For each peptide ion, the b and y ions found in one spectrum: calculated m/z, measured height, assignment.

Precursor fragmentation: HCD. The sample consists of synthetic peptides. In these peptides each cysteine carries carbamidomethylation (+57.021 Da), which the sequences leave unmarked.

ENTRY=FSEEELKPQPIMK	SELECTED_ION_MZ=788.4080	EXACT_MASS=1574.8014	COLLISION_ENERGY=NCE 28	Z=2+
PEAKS
• 147.113 — 20.10 [y1]
• 235.108 — 14.00 [b2]
• 278.153 — 22.64 [y2]
• 488.290 — 31.91 [y4]
• 593.293 — 8.52 [b10++]
• 606.836 — 14.90 [y10++]
• 622.235 — 15.09 [b5]
• 671.358 — 26.64 [y11++]
• 713.401 — 100.00 [y6]
• 714.874 — 21.81 [y12++]
• 735.320 — 22.14 [b6]
• 841.496 — 27.25 [y7]
• 954.581 — 15.10 [y8]
• 1083.623 — 12.68 [y9]
• 1088.526 — 23.80 [b9]
• 1212.666 — 11.35 [y10]
• 1298.663 — 16.13 [b11]
• 1341.708 — 12.08 [y11]
• 1429.703 — 11.52 [b12]

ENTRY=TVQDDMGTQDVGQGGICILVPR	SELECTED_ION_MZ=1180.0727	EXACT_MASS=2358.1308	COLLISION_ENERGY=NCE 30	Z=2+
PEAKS
• 175.119 — 8.13 [y1]
• 201.123 — 8.88 [b2]
• 272.172 — 100.00 [y2]
• 371.240 — 18.03 [y3]
• 484.324 — 18.88 [y4]
• 559.236 — 6.13 [b5]
• 757.439 — 11.66 [y6]
• 927.544 — 7.46 [y8]
• 984.566 — 25.10 [y9]
• 1112.625 — 6.54 [y10]
• 1169.646 — 69.34 [y11]
• 1268.714 — 24.79 [y12]
• 1383.741 — 25.46 [y13]
• 1511.800 — 5.81 [y14]
• 1612.848 — 6.03 [y15]

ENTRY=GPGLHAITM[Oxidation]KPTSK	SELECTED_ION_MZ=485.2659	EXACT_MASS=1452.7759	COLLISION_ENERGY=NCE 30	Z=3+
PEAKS
• 147.113 — 44.14 [y1]
• 155.081 — 25.34 [b2]
• 212.103 — 26.66 [b3]
• 234.145 — 30.93 [y2]
• 280.674 — 2.47 [y5++]
• 323.687 — 2.64 [b7++]
• 325.187 — 8.65 [b4]
• 335.193 — 5.48 [y3]
• 374.211 — 9.44 [b8++]
• 404.715 — 12.15 [y7++]
• 432.245 — 88.38 [y4]
• 462.246 — 15.41 [b5]
• 496.776 — 5.48 [y9++]
• 560.340 — 24.43 [y5]
• 565.305 — 80.37 [y10++]
• 621.847 — 11.04 [y11++]
• 646.367 — 21.11 [b7]
• 650.358 — 100.00 [y12++]
• 707.376 — 5.50 [y6]
• 747.415 — 10.81 [b8]
• 808.423 — 29.54 [y7]
• 894.450 — 14.15 [b9]
• 921.507 — 10.93 [y8]
• 992.544 — 13.29 [y9]

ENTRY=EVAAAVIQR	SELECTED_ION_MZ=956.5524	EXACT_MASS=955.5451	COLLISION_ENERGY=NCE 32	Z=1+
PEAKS
• 175.119 — 70.02 [y1]
• 371.193 — 30.57 [b4]
• 442.230 — 100.00 [b5]
• 541.298 — 80.71 [b6]
• 586.367 — 17.22 [y5]
• 827.510 — 37.94 [y8]

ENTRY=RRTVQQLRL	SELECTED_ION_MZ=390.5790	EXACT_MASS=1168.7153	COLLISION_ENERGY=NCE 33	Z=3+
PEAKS
• 132.102 — 14.14 [y1]
• 157.108 — 16.63 [b2++]
• 207.632 — 12.59 [b3++]
• 257.166 — 6.30 [b4++]
• 288.203 — 34.89 [y2]
• 321.196 — 25.95 [b5++]
• 385.225 — 100.00 [b6++]
• 401.287 — 40.04 [y3]
• 441.767 — 37.79 [b7++]
• 507.314 — 5.11 [y8++]
• 513.326 — 19.20 [b4]
• 529.346 — 60.79 [y4]
• 641.384 — 16.70 [b5]
• 657.404 — 32.67 [y5]
• 756.473 — 10.28 [y6]
• 769.443 — 2.55 [b6]
• 857.520 — 6.12 [y7]
• 882.527 — 0.79 [b7]

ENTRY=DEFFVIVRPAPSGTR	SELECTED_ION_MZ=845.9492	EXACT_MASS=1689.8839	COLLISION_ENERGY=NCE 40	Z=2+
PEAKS
• 175.119 — 28.88 [y1]
• 245.077 — 100.00 [b2]
• 276.167 — 2.15 [y2]
• 333.188 — 2.84 [y3]
• 392.145 — 71.14 [b3]
• 420.220 — 1.26 [y4]
• 421.236 — 2.11 [y8++]
• 470.770 — 2.16 [y9++]
• 517.273 — 7.66 [y5]
• 527.312 — 2.40 [y10++]
• 539.214 — 17.88 [b4]
• 576.846 — 1.80 [y11++]
• 588.310 — 2.38 [y6]
• 638.282 — 7.23 [b5]
• 685.363 — 31.69 [y7]
• 723.914 — 7.45 [y13++]
• 751.366 — 1.29 [b6]
• 788.436 — 10.56 [y14++]
• 841.464 — 0.68 [y8]
• 850.435 — 0.16 [b7]
• 940.532 — 0.74 [y9]
• 1006.536 — 2.24 [b8]
• 1053.616 — 0.80 [y10]
• 1103.588 — 0.25 [b9]
• 1152.685 — 0.38 [y11]
• 1174.625 — 0.95 [b10]
• 1299.753 — 0.23 [y12]
• 1358.710 — 0.30 [b12]
• 1415.732 — 0.36 [b13]
• 1516.779 — 0.47 [b14]

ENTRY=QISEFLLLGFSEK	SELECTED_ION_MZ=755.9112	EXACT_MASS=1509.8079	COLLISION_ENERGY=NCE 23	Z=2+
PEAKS
• 147.113 — 10.30 [y1]
• 242.150 — 18.52 [b2]
• 276.155 — 7.06 [y2]
• 329.182 — 15.10 [b3]
• 363.187 — 31.03 [y3]
• 458.225 — 19.01 [b4]
• 510.256 — 27.39 [y4]
• 567.277 — 100.00 [y5]
• 605.293 — 20.54 [b5]
• 635.340 — 5.25 [y11++]
• 680.361 — 52.69 [y6]
• 691.882 — 5.71 [y12++]
• 718.377 — 27.69 [b6]
• 793.445 — 56.64 [y7]
• 831.461 — 32.67 [b7]
• 906.529 — 38.04 [y8]
• 944.545 — 29.05 [b8]
• 1001.567 — 11.85 [b9]
• 1053.598 — 38.09 [y9]
• 1148.635 — 6.33 [b10]
• 1182.641 — 15.08 [y10]
• 1269.672 — 37.99 [y11]

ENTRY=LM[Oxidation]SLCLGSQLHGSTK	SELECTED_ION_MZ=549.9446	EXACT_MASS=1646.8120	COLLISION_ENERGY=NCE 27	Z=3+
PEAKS
• 147.113 — 6.18 [y1]
• 248.160 — 2.38 [y2]
• 261.127 — 22.20 [b2]
• 265.140 — 1.46 [y5++]
• 321.682 — 1.40 [y6++]
• 335.193 — 1.55 [y3]
• 348.159 — 10.42 [b3]
• 392.214 — 11.61 [y4]
• 429.227 — 1.39 [y8++]
• 457.738 — 12.57 [y9++]
• 461.243 — 2.02 [b4]
• 514.280 — 8.53 [y10++]
• 529.273 — 27.73 [y5]
• 594.296 — 40.48 [y11++]
• 621.273 — 2.27 [b5]
• 642.357 — 8.95 [y6]
• 650.838 — 13.50 [y12++]
• 694.354 — 100.00 [y13++]
• 767.871 — 24.39 [y14++]
• 770.416 — 5.83 [y7]
• 857.448 — 8.73 [y8]
• 914.469 — 28.78 [y9]
• 1027.553 — 12.81 [y10]
• 1187.584 — 8.01 [y11]